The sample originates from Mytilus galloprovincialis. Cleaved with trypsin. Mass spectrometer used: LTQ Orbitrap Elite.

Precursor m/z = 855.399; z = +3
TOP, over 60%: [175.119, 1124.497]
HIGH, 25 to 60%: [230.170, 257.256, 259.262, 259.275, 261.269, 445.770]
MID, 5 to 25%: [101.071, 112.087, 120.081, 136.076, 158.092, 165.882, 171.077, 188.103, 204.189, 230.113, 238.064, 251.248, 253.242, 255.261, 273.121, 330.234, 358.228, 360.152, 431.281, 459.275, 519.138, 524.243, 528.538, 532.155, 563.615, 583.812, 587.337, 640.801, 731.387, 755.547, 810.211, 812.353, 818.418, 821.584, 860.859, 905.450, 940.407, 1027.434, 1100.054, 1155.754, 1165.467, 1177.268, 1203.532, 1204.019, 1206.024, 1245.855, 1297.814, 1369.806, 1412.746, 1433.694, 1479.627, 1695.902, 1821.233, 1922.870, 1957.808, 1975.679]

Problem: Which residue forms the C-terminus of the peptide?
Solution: R, arginine.

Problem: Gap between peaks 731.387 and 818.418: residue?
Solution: A residue mass of 87.032, that of serine (S), matches the observed gap of 87.031.

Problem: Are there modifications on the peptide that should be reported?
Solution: Yes, the peptide carries a TMT 6/10/11-plex tag on the N-terminus.

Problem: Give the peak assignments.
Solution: y1 175.119 | y4 524.243 | y7 812.353 | y8 940.407 | y9 1027.434 | y10 1124.497 | y11^2+ 640.801 | b1 358.228 | b2 459.275 | b3 587.337 | b5 731.387 | b6 818.418 | b7 905.450 | y1-NH3 158.092 | y2-NH3 273.121 | y3-NH3 360.152 | y13-NH3 1479.627 | a1 330.234 | a2 431.281 | TQ internal 230.113 | imm. Q 101.071 | imm. R-NH3 112.087 | imm. F 120.081 | imm. Y 136.076 | intact tag 230.170

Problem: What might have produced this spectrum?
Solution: [TMT6plex]-QTQSGSSYSERPSQSNSFSDR
Estimated confidence: very strong

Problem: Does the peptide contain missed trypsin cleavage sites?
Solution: No missed cleavages.

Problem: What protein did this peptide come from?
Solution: Uncharacterized protein (MGAL_10B006584, A0A8B6BZ76), residues 711 to 731.

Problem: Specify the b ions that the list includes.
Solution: b1, b2, b3, b5, b6 and b7.

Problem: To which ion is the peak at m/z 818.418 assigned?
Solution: For m/z 818.418, the assignment is b6: the first 6 residues (QTQSGS), charge 1+.